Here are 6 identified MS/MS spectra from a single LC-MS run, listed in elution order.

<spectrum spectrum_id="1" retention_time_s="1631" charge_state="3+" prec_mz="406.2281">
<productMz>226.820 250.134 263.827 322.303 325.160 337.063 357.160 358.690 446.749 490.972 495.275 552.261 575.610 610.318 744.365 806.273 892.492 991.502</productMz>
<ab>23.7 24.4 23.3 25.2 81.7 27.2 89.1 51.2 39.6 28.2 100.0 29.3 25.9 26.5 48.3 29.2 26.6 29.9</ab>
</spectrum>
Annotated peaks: 610.318 (y(5)), 892.492 (y(8)), 446.749 (y(8)++), 495.275 (y(9)++)
ID: GAVPGPKNSYVK 0.90
PTMs: none
Monoisotopic mass: 1215.6612 Da
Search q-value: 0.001
Protein match: Large ribosomal subunit protein uL3 (rplC, Q8KAH2)
Residues: 192-203
Measured neutral mass: 1215.662 Da
Residues whose order the peaks leave open: G1-V3, G5-K7, N8-K12

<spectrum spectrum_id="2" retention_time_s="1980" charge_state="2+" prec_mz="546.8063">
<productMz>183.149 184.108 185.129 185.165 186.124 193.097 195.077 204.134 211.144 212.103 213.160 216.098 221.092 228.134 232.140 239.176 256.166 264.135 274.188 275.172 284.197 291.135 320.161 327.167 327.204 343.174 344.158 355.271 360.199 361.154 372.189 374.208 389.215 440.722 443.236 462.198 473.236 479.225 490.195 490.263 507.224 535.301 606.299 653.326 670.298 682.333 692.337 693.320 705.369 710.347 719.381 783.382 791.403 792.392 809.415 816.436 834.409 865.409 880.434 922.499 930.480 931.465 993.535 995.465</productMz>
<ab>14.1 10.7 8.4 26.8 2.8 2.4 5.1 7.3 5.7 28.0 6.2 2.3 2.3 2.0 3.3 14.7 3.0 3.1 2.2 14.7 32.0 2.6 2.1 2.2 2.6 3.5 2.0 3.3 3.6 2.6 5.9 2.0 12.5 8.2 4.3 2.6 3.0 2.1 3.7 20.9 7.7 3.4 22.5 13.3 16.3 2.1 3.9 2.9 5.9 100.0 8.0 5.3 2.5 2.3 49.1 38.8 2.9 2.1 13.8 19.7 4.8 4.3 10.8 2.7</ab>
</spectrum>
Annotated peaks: 204.134 (y(2)), 275.172 (y(3)), 389.215 (y(4)), 490.263 (y(5)), 653.326 (y(6)), 327.167 (y(6)++), 710.347 (y(7)), 809.415 (y(8)), 922.499 (y(9)), 993.535 (y(10)), 284.197 (b(3)), 186.124 (y(2)-H2O), 372.189 (y(4)-NH3), 473.236 (y(5)-NH3), 692.337 (y(7)-H2O), 693.320 (y(7)-NH3), 791.403 (y(8)-H2O), 792.392 (y(8)-NH3), 185.129 (int(AL)), 185.165 (int(LV-CO)), 193.097 (int(GY-CO)), 213.160 (int(LV)), 216.098 (int(TN)), 221.092 (int(GY)), 320.161 (int(VGY)), 344.158 (int(TNAG))
ID: VALVGYTNAGK 0.99
PTMs: none
Monoisotopic mass: 1091.5975 Da
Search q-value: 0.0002
Protein match: GTPase HflX (hflX, Q8KCN0)
Residues: 204-214
Measured neutral mass: 1091.598 Da
Residues whose order the peaks leave open: G10-K11

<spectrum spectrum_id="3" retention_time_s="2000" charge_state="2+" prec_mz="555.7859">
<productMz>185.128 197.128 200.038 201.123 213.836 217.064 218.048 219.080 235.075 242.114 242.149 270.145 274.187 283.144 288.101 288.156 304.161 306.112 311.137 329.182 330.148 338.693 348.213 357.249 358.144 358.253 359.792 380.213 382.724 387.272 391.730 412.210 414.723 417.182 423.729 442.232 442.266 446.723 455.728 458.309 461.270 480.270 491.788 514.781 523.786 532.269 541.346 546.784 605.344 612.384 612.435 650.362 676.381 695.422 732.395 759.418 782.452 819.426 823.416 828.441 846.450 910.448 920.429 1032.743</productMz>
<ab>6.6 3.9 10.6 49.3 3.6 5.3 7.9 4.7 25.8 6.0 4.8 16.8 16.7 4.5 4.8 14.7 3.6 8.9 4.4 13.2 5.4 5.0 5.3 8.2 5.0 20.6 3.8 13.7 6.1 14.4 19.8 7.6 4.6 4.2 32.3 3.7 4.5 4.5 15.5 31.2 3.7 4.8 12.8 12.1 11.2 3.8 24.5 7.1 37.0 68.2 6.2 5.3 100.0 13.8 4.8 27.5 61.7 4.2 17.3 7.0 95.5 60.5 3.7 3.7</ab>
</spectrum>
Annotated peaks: 274.187 (y(2)), 387.272 (y(3)), 458.309 (y(4)), 605.344 (y(5)), 676.381 (y(6)), 338.693 (y(6)++), 823.416 (y(7)), 412.210 (y(7)++), 910.448 (y(8)), 455.728 (y(8)++), 201.123 (b(2)), 288.156 (b(3)), 541.346 (y(5)-CH4SO), 612.384 (y(6)-CH4SO), 759.418 (y(7)-CH4SO), 380.213 (y(7)-CH4SO++), 846.450 (y(8)-CH4SO), 423.729 (y(8)-CH4SO++), 446.723 (y(8)-H2O++), 270.145 (b(3)-H2O), 417.182 (b(4)-H2O), 442.232 (b(5)-CH4SO), 523.786 (precursor-CH4SO++), 546.784 (precursor-H2O++), 288.101 (int(SM(+15.99)A-H2O)), 306.112 (int(SM(+15.99)A))
ID: SLSM(+15.99)AM(+15.99)ALVR 0.99
PTMs: oxidation on M4 and oxidation on M6
Monoisotopic mass: 1109.5573 Da
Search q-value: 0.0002
Protein match: UDP-N-acetylglucosamine--N-acetylmuramyl-(pentapeptide) pyrophosphoryl-undecaprenol N-acetylglucosamine transferase (murG, Q8KGD4)
Residues: 84-93
Measured neutral mass: 1109.557 Da
Residues whose order the peaks leave open: S1-L2, V9-R10

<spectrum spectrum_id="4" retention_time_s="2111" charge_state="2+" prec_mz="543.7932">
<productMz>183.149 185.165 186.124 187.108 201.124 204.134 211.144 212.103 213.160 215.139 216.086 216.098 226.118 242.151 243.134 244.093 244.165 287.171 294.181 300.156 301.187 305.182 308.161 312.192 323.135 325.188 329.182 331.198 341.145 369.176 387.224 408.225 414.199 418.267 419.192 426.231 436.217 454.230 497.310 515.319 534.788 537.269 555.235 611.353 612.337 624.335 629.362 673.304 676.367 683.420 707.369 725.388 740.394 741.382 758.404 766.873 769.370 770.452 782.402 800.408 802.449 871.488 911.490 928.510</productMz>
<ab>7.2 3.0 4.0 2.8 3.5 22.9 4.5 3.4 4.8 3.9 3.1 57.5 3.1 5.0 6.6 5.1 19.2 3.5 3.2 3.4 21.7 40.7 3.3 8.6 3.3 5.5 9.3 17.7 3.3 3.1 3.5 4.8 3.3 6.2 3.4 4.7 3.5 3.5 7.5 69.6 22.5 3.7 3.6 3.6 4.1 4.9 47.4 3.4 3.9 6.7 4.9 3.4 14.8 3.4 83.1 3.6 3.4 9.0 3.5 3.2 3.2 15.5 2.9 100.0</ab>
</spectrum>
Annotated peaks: 204.134 (y(2)), 305.182 (y(3)), 418.267 (y(4)), 515.319 (y(5)), 629.362 (y(6)), 758.404 (y(7)), 871.488 (y(8)), 928.510 (y(9)), 216.098 (b(3)), 329.182 (b(4)), 782.402 (b(8)), 186.124 (y(2)-H2O), 187.108 (y(2)-NH3), 287.171 (y(3)-H2O), 497.310 (y(5)-H2O), 611.353 (y(6)-H2O), 612.337 (y(6)-NH3), 740.394 (y(7)-H2O), 741.382 (y(7)-NH3), 911.490 (y(9)-NH3), 301.187 (a(4)), 534.788 (precursor-H2O++), 183.149 (int(PL-CO)), 211.144 (int(PL)), 212.103 (int(NP)), 215.139 (int(LT)), 242.151 (int(AGL)), 243.134 (int(LE)), 244.093 (int(EN)), 294.181 (int(PLT-H2O)), 300.156 (int(GLE)), 312.192 (int(PLT)), 323.135 (int(ENP-H2O)), 325.188 (int(NPL)), 341.145 (int(ENP)), 414.199 (int(GLEN)), 426.231 (int(NPLT)), 454.230 (int(LENP))
ID: SAGLENPLTGK 0.99
PTMs: none
Monoisotopic mass: 1085.5717 Da
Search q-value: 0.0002
Protein match: Molybdenum ABC transporter, periplasmic molybdenum-binding protein (modA-2, Q8KC81)
Residues: 149-159
Measured neutral mass: 1085.572 Da
Residues whose order the peaks leave open: S1-A2, G10-K11

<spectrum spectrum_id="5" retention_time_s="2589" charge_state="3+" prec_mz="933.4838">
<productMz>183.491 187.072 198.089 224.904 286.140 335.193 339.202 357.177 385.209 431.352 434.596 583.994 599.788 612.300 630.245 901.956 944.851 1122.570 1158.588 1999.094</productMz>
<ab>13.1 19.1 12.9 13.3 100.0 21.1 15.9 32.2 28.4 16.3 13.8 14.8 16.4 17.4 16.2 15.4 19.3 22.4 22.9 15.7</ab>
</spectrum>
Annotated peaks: 335.193 (y(3)), 612.300 (y(5)), 357.177 (y(6)++), 1122.570 (y(19)++), 286.140 (b(3)), 385.209 (b(4)), 187.072 (int(GE))
ID: VGEVVAGEVYQVRPNEVIFTYNTSK 0.90
PTMs: none
Monoisotopic mass: 2797.4287 Da
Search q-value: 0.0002
Protein match: Transcription termination/antitermination protein NusA (nusA, Q8KFT2)
Residues: 157-181
Measured neutral mass: 2797.430 Da
Residues whose order the peaks leave open: V1-E3, V5-A6, G7-F19, Y21-N22, T23-K25

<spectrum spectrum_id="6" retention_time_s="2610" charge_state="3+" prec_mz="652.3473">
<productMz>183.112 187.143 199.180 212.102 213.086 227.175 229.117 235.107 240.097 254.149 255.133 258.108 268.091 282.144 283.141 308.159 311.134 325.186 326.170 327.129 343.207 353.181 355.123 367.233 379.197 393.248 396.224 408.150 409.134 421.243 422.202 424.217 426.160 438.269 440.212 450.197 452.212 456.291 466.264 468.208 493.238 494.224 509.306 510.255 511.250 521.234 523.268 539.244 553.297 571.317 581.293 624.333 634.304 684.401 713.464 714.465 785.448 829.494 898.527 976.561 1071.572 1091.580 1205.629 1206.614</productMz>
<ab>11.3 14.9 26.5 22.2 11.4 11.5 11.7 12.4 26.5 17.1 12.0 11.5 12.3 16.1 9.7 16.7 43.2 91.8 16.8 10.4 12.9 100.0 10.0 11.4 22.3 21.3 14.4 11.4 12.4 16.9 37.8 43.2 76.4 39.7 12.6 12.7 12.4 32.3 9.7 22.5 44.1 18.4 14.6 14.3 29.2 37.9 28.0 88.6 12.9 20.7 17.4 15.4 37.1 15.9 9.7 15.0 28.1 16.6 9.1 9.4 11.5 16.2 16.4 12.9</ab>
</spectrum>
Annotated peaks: 343.207 (y(3)), 456.291 (y(4)), 571.317 (y(5)), 684.401 (y(6)), 785.448 (y(7)), 898.527 (y(8)), 509.306 (b(6))
ID: GPIAAVQTGDM(+15.99)ITIDIPAR 0.90
PTMs: oxidation on M11
Monoisotopic mass: 1954.0194 Da
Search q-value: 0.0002
Protein match: Dihydroxy-acid dehydratase (ilvD, Q8KER4)
Residues: 492-510
Measured neutral mass: 1954.020 Da
Residues whose order the peaks leave open: G1-V6, Q7-M11, P17-R19

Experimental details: The sample was prepared from Chlorobaculum tepidum TLS. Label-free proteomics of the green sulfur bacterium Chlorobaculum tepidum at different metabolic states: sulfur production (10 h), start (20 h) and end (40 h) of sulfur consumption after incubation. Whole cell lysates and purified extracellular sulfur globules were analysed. Experimental condition: material: extracellular sulfur globules; time: 40 hours post incubation. The sample was digested using trypsin. The peptide ions were fragmented by HCD.